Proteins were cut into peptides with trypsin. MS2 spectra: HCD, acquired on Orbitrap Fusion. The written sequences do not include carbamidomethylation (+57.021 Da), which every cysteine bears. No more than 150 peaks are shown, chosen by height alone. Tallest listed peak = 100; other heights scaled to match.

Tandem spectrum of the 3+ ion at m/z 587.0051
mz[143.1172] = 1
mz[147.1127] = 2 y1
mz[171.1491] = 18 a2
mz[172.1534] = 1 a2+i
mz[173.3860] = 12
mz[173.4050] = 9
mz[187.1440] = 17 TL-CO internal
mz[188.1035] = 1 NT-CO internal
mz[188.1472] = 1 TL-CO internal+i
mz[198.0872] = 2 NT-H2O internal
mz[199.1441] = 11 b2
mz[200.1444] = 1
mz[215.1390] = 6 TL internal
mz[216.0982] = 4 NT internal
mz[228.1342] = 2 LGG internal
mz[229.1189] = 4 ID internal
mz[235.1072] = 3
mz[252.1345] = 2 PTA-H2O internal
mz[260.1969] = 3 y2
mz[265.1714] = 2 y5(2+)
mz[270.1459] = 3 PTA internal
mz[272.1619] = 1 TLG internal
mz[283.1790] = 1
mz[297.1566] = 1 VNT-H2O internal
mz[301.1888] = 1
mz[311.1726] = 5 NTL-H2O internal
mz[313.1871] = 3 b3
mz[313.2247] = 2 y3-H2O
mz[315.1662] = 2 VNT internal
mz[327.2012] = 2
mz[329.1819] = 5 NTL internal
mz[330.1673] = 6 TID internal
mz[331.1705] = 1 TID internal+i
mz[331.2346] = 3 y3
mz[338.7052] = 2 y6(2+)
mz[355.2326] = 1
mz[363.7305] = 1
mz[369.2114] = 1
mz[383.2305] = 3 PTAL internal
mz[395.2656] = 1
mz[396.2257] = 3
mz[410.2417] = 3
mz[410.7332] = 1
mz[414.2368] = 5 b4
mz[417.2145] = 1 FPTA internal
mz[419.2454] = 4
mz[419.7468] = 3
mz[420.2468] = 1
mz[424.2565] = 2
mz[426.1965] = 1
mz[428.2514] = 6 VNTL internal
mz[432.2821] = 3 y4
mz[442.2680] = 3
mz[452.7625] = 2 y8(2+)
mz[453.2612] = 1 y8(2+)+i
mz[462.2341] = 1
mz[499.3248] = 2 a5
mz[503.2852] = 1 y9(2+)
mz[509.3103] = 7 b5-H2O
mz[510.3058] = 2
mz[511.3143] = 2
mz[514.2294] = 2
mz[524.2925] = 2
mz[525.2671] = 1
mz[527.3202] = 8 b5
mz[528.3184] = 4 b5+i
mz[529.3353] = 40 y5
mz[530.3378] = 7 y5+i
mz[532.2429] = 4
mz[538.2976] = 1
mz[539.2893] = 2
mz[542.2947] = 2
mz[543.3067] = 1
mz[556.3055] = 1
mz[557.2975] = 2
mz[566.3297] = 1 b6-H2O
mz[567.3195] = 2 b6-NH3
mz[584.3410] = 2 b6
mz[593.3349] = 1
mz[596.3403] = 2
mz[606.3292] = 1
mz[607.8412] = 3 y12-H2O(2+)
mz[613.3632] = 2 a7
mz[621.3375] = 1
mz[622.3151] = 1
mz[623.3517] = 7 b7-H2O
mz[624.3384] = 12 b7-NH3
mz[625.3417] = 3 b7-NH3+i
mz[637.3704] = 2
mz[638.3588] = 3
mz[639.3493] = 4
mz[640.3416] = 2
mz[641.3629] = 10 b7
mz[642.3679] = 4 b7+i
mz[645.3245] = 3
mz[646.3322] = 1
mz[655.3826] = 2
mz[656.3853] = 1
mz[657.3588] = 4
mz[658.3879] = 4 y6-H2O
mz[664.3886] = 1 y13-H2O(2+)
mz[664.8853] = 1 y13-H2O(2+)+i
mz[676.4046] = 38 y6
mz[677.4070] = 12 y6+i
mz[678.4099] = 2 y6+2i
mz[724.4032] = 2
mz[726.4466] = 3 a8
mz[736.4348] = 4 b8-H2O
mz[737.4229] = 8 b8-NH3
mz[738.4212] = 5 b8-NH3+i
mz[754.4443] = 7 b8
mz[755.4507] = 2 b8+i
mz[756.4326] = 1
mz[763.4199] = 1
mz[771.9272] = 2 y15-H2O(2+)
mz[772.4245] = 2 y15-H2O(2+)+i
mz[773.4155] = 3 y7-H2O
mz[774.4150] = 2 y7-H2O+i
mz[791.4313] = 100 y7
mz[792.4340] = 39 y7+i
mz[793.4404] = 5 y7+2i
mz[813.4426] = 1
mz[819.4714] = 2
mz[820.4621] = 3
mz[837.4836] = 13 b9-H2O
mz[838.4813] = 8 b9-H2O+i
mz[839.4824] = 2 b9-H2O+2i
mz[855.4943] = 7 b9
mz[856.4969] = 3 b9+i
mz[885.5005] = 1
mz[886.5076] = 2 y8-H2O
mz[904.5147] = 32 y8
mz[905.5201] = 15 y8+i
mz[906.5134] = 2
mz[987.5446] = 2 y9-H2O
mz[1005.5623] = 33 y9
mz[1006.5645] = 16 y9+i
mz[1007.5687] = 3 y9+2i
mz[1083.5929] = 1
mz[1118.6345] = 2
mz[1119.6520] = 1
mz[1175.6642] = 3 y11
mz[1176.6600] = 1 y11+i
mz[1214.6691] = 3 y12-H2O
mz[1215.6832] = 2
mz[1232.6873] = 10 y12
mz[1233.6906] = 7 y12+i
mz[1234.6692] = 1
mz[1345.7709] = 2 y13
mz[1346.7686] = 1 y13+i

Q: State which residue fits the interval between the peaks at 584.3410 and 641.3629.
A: Between the peaks lies a gap of 57.0219, matching glycine (G), for which the residue mass is 57.0215.

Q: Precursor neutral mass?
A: 1757.993 Da, where the mass equals 3 times (m/z − 1.00728).

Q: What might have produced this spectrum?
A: VVNTLGGITIDFPTALK
Match confidence: 99%